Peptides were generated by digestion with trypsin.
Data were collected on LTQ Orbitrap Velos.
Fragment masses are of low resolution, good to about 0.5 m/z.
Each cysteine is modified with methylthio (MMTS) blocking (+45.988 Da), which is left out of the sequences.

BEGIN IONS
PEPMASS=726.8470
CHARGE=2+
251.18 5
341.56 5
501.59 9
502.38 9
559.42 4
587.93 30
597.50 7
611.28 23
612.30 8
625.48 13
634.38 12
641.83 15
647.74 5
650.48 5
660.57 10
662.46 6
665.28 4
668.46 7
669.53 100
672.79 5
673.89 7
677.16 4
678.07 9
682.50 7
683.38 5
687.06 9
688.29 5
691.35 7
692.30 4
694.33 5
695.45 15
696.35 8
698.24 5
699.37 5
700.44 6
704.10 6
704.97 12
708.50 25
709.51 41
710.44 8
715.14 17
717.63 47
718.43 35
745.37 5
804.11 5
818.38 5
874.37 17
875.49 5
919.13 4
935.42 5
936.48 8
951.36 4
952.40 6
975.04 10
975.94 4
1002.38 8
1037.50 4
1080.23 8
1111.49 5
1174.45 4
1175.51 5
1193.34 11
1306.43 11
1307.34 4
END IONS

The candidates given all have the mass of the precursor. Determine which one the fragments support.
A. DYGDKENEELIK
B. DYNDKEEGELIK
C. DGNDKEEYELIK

A
Matching b and y ions: 15 for A, 11 for B and 8 for C.

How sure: secure, 99%
Ion assignments: y11++ (669.53) | parent-H2O++ (717.63) | y10++ (587.93) | y7+ (874.37) | b10+ (1193.34) | b11+ (1306.43) | y4+ (502.38) | y8++ (501.59) | y8+ (1002.38) | b9+ (1080.23) | y7+ iso1 (875.49) | b7-H2O+ (804.11) | y6+ (745.37) | a2+ (251.18) | b10-H2O+ (1175.51) | b8+ (951.36) | y10+ (1174.45) | b11+ iso1 (1307.34) | y9++ (559.42)